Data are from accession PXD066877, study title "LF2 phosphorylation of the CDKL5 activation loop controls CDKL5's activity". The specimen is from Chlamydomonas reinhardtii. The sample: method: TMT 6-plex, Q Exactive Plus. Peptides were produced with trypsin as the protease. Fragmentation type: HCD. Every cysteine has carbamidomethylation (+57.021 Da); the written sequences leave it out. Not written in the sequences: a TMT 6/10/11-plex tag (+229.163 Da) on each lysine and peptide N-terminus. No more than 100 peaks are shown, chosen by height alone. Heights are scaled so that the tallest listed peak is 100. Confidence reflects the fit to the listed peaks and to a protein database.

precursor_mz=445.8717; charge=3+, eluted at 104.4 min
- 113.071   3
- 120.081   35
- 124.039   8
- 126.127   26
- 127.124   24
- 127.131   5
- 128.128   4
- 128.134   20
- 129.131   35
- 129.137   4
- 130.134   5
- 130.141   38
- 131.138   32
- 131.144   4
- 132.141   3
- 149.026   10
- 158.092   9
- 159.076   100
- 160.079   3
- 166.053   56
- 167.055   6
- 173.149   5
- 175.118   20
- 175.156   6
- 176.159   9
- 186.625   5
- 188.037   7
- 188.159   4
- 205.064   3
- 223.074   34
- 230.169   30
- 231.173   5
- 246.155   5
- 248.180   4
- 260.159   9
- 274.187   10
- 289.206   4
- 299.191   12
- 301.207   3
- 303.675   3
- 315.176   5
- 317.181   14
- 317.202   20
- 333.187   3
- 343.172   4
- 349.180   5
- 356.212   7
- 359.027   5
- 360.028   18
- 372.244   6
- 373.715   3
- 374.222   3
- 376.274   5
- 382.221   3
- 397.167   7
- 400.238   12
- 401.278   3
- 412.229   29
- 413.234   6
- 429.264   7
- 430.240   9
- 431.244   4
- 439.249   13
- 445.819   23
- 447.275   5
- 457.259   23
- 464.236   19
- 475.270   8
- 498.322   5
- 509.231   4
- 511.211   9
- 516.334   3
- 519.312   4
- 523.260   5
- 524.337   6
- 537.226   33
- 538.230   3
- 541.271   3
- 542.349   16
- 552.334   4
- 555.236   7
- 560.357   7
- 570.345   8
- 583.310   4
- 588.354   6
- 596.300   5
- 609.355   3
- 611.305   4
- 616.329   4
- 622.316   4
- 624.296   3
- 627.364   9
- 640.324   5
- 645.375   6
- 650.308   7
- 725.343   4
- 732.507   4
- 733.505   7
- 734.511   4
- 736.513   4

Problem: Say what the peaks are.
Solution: immonium F = 120.08, reporter ion = 126.13, reporter ion = 127.12, reporter ion = 127.13, reporter ion = 128.13, reporter ion = 128.13, reporter ion = 129.13, reporter ion = 129.14, reporter ion = 130.13, reporter ion = 130.14, reporter ion = 131.14, reporter ion = 131.14, reporter ion 13C = 132.14, y1-NH3 = 158.09, y1 = 175.12, tag ion = 230.17, tag ion 13C = 231.17, y2 = 246.16, a1 = 289.21, y3-H2O = 315.18, b1 = 317.20, y3 = 333.19, b2-CH4SO = 400.24, y4-H2O = 412.23, y4-H2O 13C = 413.23, y4 = 430.24, y4 13C = 431.24, b2 = 464.24, y5-NH3 = 541.27, a3 = 583.31, b3 = 611.31

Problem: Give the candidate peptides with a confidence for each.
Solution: SM[+15.9949]FS[+79.9663]QPSAR [almost certain]

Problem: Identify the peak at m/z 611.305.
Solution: That's b3 at m/z 611.305, in other words the first 3 residues (SMF), charge 1+.

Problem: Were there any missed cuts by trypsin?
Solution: No missed sites.

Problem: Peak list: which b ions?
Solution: b1, b2 and b3.

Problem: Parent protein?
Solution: Uncharacterized protein (CHLRE_17g740261v5, A0A2K3CRP4), residues 43 to 51.